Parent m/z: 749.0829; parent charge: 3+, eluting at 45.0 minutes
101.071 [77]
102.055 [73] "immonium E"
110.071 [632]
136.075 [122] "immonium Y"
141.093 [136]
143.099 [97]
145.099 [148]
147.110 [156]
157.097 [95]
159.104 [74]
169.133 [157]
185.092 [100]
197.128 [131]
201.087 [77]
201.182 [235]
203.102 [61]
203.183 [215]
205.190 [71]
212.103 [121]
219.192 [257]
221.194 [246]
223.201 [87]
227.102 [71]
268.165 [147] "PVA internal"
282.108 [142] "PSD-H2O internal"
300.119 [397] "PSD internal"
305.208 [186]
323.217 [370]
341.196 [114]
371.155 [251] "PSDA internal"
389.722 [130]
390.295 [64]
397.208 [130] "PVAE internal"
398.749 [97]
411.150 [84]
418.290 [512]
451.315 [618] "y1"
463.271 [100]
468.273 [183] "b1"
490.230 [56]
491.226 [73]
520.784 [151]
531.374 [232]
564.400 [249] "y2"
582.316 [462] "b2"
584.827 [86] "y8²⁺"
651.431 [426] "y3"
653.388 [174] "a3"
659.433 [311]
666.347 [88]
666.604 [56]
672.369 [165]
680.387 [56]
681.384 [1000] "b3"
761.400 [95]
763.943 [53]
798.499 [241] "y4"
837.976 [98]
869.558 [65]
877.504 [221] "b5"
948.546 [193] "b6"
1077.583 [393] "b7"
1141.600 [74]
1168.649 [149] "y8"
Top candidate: [iTRAQ8plex]-YNVPVAEPSDAFSLK[iTRAQ8plex]
How sure: 0.99
Molecular formula: C89[13C]14H161N23[15N]2O30; Theoretical neutral mass: 2244.2252 Da; Error: +0.8 ppm; Matched intensity: 47%; Backbone bonds with an ion: 10 of 14; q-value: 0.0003

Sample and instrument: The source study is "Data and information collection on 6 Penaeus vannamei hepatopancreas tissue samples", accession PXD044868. Sample origin: Penaeus vannamei. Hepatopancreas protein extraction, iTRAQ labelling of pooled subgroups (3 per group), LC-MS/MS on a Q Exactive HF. Sample conditions: material: hepatopancreas; treatment: white spot syndrome virus infection; time: 12 h post infection. Proteins were subjected to digestion with trypsin. The mass spectrometer was Q Exactive HF.